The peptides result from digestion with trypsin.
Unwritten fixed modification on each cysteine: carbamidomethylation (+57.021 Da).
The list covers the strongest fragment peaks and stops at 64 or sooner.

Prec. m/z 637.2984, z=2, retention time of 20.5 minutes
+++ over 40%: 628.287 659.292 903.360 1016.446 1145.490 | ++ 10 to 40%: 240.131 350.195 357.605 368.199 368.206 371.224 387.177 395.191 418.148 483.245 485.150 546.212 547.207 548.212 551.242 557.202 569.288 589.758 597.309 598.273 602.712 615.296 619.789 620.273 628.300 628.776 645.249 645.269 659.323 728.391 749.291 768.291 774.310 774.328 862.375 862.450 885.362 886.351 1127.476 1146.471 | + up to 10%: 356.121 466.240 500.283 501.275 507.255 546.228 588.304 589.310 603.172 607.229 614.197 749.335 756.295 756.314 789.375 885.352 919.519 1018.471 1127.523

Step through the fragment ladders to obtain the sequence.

Precursor m/z 637.2984 at 2+ works out to 1272.582 Da neutral mass.

Starting from water plus a proton (19.018), the y series reads from the C-terminus:
y 418.148: +399.130 = a gap, left open
y 546.212: +128.064 = Q
y 659.292: +113.080 = L/I
y 774.310: +115.018 = D
y 903.360: +129.050 = E
y 1016.446: +113.086 = L/I
y 1145.490: +129.044 = E
Delta mass, final y ion to intact peptide (MH+): 128.10 = K

Reading from the N-terminal end, the b series starts at a proton (1.007):
b 371.224: +370.217 = a gap, left open
b 615.296: +244.072 = a gap that could be D + E, or M(+15.99) + P
b 728.391: +113.095 = L/I
Interval from the last b ion to the full peptide (MH+ less H2O): 527.19 = a gap, left open

Putting the steps together: KELEDLQ[399.130]. This is not a full sequence. Leu and Ile weigh the same, so both are written L.

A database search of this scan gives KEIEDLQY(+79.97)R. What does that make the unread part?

The gap of 399.130 is Y(+79.97)R, calculated 399.131.
Peptide mass: 1272.575 Da (calculated).

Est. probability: 99%
Identified fragments:
y2	418.148
y3	546.212
y4	659.292
y5	774.310
y6	903.360
y7	1016.446
y8	1145.490
b3	371.224
b5	615.296
b6	728.391
y5-18	756.314
y6-18	885.352
y8-18	1127.476
b2-18	240.131
b4-17	483.245
b5-17	598.273
parent-98(2+)	588.304
parent-18(2+)	628.287
parent-17(2+)	628.776